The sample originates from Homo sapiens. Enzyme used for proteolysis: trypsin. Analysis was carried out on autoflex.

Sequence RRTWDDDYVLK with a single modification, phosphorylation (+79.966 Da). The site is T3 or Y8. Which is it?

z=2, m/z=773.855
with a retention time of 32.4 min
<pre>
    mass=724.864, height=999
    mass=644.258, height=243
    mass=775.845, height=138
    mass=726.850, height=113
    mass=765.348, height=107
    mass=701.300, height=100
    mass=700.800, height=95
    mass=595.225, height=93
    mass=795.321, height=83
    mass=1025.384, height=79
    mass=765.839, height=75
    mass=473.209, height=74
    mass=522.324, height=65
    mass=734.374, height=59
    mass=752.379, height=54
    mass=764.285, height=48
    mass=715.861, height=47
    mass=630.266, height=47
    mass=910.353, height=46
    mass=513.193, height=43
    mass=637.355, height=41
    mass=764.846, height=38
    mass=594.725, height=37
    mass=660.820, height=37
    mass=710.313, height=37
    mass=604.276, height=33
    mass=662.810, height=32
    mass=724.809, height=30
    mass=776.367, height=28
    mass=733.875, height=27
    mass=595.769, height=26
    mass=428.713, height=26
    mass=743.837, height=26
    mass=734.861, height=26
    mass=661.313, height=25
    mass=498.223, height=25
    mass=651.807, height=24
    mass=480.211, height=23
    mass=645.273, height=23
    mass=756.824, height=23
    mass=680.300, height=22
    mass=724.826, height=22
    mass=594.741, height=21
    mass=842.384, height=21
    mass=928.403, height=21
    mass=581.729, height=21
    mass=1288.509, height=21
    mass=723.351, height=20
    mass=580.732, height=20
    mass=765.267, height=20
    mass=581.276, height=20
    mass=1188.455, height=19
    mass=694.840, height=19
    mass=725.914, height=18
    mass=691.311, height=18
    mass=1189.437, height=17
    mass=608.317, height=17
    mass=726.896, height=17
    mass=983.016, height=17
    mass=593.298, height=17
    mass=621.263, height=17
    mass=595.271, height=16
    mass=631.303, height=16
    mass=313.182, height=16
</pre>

A fit to y4 at 522.324, b5 at 795.321 and b7 at 1025.384 is obtained with T3 and not with Y8. The peptide is RRT(+79.97)WDDDYVLK; the site is T3.

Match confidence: high
Labelled peaks:
513.193 → b7^2+
522.324 → y4
594.725 → b8^2+
595.271 → b9-H3PO4^2+
637.355 → y5
644.258 → b9^2+
651.807 → b10-H3PO4^2+
680.300 → b4
700.800 → b10^2+
701.300 → b10^2+ iso1
724.864 → parent-H3PO4^2+
734.374 → y6-H2O
752.379 → y6
764.846 → parent-H2O^2+
795.321 → b5
910.353 → b6
1025.384 → b7